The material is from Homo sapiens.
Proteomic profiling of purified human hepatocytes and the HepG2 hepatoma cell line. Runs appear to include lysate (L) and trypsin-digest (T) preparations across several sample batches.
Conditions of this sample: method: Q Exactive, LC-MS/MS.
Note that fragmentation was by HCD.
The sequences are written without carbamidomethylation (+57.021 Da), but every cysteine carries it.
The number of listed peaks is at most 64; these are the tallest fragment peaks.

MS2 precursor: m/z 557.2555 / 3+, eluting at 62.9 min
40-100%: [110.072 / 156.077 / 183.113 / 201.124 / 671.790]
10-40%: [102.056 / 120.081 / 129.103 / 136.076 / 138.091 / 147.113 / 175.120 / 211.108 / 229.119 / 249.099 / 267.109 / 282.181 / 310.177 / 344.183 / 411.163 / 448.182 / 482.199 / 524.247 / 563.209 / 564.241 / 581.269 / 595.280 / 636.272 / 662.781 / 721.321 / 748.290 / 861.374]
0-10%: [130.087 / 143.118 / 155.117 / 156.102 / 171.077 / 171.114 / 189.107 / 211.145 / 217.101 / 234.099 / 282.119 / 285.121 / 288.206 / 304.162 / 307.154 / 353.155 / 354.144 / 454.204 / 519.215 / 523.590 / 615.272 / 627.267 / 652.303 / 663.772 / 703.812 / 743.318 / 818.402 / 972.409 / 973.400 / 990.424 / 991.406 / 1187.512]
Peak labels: 156.077 is y1, 285.121 is y2, 448.182 is y3, 563.209 is y4, 748.290 is y6, 861.374 is y7, 990.424 is y8, 564.241 is y9++, 636.272 is y11++, 671.790 is y12++, 721.321 is y13++, 229.119 is b2, 267.109 is y2-H2O, 972.409 is y8-H2O, 973.400 is y8-NH3, 627.267 is y11-H2O++, 662.781 is y12-H2O++, 211.108 is b2-H2O, 310.177 is b3-H2O, 102.056 is a1, 201.124 is a2, 143.118 is int(VA-CO), 171.114 is int(VA), 282.119 is int(GSH), 353.155 is int(AGSH), 354.144 is int(SHE), 411.163 is int(GSHE), 110.072 is imm(H), 136.076 is imm(Y)
Top candidate: EVVAGSHELGQDYEH
Assignment confidence: 99%
Other contenders: none
Monoisotopic mass: 1668.7380 Da
Precursor error: +4.0 ppm
Cleavages seen: 11 of 14
Protein match: Spectrin beta chain, non-erythrocytic 1 (SPTBN1, Q01082)
Species: Homo sapiens